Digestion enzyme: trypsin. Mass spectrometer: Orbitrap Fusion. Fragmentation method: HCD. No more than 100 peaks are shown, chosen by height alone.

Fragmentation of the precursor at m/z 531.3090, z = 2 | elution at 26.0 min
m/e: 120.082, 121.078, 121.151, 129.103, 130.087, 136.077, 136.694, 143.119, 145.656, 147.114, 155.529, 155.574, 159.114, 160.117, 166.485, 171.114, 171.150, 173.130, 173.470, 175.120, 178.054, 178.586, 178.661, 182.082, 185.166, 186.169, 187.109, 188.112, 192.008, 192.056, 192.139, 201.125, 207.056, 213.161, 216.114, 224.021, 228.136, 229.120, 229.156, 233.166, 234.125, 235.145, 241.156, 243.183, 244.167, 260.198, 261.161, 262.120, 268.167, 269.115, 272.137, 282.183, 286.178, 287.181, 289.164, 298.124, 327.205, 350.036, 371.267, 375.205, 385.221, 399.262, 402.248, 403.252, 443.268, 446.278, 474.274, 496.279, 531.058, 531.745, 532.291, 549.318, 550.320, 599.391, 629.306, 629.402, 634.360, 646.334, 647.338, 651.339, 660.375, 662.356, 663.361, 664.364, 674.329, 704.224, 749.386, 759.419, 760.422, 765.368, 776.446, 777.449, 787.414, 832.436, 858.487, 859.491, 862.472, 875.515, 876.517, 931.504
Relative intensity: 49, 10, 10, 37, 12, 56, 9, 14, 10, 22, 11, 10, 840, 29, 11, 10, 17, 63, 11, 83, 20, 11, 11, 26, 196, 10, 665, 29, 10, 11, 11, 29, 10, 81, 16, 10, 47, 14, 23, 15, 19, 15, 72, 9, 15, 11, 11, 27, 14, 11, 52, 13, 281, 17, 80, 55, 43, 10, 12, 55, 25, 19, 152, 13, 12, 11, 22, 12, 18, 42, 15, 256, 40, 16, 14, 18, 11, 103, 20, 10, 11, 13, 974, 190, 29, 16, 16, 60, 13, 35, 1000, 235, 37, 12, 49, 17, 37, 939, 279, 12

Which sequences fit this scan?
SVVLNFINR, probability 99%

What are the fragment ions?
175.12 = y1, 289.16 = y2, 402.25 = y3, 549.32 = y4, 663.36 = y5, 776.45 = y6, 875.52 = y7, 187.11 = b2, 286.18 = b3, 399.26 = b4, 660.38 = b6, 272.14 = y2-NH3, 385.22 = y3-NH3, 646.33 = y5-NH3, 759.42 = y6-NH3, 858.49 = y7-NH3, 268.17 = b3-H2O, 496.28 = b5-NH3, 159.11 = a2, 371.27 = a4, 185.17 = VL-CO internal, 213.16 = VL internal, 228.14 = LN internal, 233.17 = FI-CO internal, 234.13 = NF-CO internal, 261.16 = FI internal, 262.12 = NF internal, 327.21 = VLN internal, 375.21 = LNF internal, 474.27 = VLNF internal, 120.08 = immonium F, 160.12 = a2 iso1, 186.17 = VL-CO internal iso1, 188.11 = b2 iso1, 287.18 = b3 iso1, 403.25 = y3 iso1, 550.32 = y4 iso1, 647.34 = y5-NH3 iso1, 664.36 = y5 iso1, 760.42 = y6-NH3 iso1, 777.45 = y6 iso1, 859.49 = y7-NH3 iso1, 876.52 = y7 iso1

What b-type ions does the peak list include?
b2, b3, b4 and b6.

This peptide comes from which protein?
CoA activase (kuste2937, Q1Q104, Kuenenia stuttgartiensis), residues 521 to 529; the same sequence is also encoded elsewhere (other genes: 2).